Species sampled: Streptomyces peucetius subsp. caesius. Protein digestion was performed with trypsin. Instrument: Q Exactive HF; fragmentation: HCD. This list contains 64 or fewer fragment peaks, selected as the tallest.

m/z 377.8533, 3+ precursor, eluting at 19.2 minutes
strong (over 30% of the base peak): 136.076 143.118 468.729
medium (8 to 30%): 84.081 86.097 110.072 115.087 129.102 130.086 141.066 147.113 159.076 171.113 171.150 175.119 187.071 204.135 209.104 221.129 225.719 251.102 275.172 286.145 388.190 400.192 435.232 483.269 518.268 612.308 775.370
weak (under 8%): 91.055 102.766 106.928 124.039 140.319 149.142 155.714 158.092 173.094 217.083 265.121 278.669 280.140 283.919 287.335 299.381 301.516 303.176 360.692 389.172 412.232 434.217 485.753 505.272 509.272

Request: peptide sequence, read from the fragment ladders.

For the precursor at m/z 377.8533 in charge state 3+, the neutral mass is 1130.538 Da.

y series (read from the C-terminus; start 19.018, water plus a proton):
y1 147.113: +128.095 = K
y2 204.135: +57.022 = G
y3 275.172: +71.037 = A
y4 412.232: +137.060 = H
y5 483.269: +71.037 = A
y6 612.308: +129.039 = E
y7 775.370: +163.062 = Y
Final y -> MH+: 356.18 = an unassigned stretch

Partial sequence: (356.18 Da)YEAHAGK.

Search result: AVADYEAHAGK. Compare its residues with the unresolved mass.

AVAD weighs 356.170, for the gap of 356.18.
The whole peptide comes to 1130.536 Da, against 1130.538 measured.

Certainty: almost certain
Peak identities:
84.08: K-NH3 immonium
110.07: H immonium
129.10: y1-H2O
130.09: y1-NH3
136.08: Y immonium
143.12: a2
147.11: y1
159.08: internal-AD-CO
171.11: b2
187.07: internal-AD
204.14: y2
209.10: internal-AH
275.17: y3
280.14: internal-AHA
388.19: y7++
412.23: y4
483.27: y5
612.31: y6
775.37: y7